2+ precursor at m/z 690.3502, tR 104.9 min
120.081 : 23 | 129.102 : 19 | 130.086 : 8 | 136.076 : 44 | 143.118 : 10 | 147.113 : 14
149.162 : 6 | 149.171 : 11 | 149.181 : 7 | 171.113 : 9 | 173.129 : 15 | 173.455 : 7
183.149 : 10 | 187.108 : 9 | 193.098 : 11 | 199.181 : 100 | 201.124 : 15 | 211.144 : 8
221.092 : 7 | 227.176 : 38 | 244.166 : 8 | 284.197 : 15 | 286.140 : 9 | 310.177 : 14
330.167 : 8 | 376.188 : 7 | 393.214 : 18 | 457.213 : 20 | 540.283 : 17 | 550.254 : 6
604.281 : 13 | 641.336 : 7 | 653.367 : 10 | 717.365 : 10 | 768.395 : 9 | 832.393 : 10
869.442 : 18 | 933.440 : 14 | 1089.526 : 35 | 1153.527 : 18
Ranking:
1. LLGYTDLFM[Oxidation]YK	near certain, 99%
Modified residues: oxidation on M9
Calculated mass: 1378.6843 Da
Precursor error: +1.1 ppm
Matched intensity: 81%
Bond coverage: 9 of 10
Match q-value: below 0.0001
From protein: Alanine--tRNA ligase (alaS, D5RBP3)
Order taken from the database: none
Peaks accounted for:
  120.081 Imm-F
  129.102 y1-H2O
  130.086 y1-NH3
  136.076 Imm-Y
  143.118 internal LG-CO
  147.113 y1
  171.113 internal LG
  193.098 internal GY-CO
  199.181 a2
  221.092 internal GY
  227.176 b2
  284.197 b3
  310.177 y2
  330.167 internal TDL
  376.188 internal DLF
  393.214 y3-CH4SO
  457.213 y3
  540.283 y4-CH4SO
  604.281 y4
  653.367 y5-CH4SO
  717.365 y5
  768.395 y6-CH4SO
  832.393 y6
  869.442 y7-CH4SO
  933.440 y7
  1089.526 y9-CH4SO
  1153.527 y9

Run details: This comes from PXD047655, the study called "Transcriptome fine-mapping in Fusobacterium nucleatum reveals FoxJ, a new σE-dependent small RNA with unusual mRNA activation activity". The sample was prepared from Fusobacterium nucleatum subsp. nucleatum ATCC 23726. Conditions of this sample: strain: ATCC 23726; material: cells; genome: NZ_CP028109.1. The protease here was trypsin. The peptide ions were fragmented by HCD; the mass spectrometer was Orbitrap Fusion.